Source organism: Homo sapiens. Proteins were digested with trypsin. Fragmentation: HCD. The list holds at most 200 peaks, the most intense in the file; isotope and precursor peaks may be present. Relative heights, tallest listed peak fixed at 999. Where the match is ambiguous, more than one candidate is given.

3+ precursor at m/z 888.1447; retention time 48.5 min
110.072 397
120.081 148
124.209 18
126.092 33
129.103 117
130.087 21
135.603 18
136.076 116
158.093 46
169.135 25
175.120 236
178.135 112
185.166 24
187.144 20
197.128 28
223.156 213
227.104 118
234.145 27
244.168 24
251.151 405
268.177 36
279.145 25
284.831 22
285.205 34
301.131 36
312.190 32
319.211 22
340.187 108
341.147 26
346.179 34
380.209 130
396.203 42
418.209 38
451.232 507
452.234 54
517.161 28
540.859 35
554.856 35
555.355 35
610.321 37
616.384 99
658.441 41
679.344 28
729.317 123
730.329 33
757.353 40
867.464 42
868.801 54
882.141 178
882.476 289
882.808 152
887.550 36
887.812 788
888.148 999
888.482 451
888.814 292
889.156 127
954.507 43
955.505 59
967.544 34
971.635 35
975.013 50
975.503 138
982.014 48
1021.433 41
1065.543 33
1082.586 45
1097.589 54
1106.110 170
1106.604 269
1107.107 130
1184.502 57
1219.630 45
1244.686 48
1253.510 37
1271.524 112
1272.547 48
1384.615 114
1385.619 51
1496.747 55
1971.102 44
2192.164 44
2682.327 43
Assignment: KRLFLLTVHK(+42.01)LSYYEYDFER (prob. 99%)
Modified residues: acetylation on K10 | Formula: C127H188N30O33 | Cleavages seen: 11 of 19 | Protein match: Tyrosine-protein kinase BTK (BTK, Q06187) | Residues: 27-46 | Order taken from the database: K1-R2, L3-L5, L6-V8, Y14-E15, Y16-D17, F18-E19
Peak identities:
110.072	immonium H
120.081	immonium F
126.092	immonium K(ac)-NH3
136.076	immonium Y
158.093	y1-NH3
175.120	y1
268.177	b2-NH3
285.205	b2
451.232	y3
452.234	y3 iso1
554.856	b9(2+)
555.355	b9(2+) iso1
658.441	b5
729.317	y5
882.141	p-H2O(3+)
882.476	p-H2O(3+) iso1
882.808	p-H2O(3+) iso2
888.148	p(3+)
888.482	p(3+) iso1
888.814	p(3+) iso2
889.156	p(3+) iso3
967.544	b15(2+)
971.635	b8
1021.433	y7
1097.589	b17-H2O(2+)
1106.604	b17(2+)
1107.107	b17(2+) iso1
1184.502	y8
1253.510	y9-H2O
1271.524	y9
1384.615	y10
1385.619	y10 iso1